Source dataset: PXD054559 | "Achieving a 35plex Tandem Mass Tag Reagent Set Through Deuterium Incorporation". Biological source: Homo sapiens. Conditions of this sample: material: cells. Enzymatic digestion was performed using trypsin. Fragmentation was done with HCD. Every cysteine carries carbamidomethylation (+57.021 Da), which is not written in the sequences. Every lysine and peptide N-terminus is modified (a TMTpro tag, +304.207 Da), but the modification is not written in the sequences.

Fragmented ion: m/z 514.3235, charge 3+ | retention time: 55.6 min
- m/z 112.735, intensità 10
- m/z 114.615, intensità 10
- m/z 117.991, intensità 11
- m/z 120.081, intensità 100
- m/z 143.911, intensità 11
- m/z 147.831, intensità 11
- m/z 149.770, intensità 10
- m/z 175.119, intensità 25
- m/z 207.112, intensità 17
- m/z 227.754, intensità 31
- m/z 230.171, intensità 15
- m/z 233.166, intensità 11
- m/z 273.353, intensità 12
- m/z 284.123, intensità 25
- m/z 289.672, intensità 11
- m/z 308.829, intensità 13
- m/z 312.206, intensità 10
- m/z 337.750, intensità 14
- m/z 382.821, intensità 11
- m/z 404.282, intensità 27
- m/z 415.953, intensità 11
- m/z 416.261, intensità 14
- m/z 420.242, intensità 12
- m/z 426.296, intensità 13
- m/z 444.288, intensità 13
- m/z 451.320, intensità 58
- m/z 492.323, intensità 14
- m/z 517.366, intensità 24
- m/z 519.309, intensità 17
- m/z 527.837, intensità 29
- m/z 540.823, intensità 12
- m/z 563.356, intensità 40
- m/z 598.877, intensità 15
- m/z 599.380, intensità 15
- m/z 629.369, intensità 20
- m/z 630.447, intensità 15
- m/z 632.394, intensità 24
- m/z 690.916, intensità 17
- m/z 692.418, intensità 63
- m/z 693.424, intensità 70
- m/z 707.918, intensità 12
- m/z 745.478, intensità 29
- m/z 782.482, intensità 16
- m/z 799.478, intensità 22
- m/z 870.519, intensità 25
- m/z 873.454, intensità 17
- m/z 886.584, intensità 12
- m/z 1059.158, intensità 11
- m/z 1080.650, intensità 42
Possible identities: {"RPLAGLAAAALGR": "99%"}
Formula: C62[13C]7H122N20[15N]2O17
Calculated mass: 1539.9534 Da
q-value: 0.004
Neutral mass: 1539.949 Da
Marked peaks: 175.119 [y1], 416.261 [y4], 629.369 [y7], 799.478 [y9], 870.519 [y10], 1080.650 [y12], 540.823 [y12++], 492.323 [b7++], 527.837 [b8++], 563.356 [b9++], 598.877 [b10++], 782.482 [b5-NH3], 599.380 [b10++ iso1]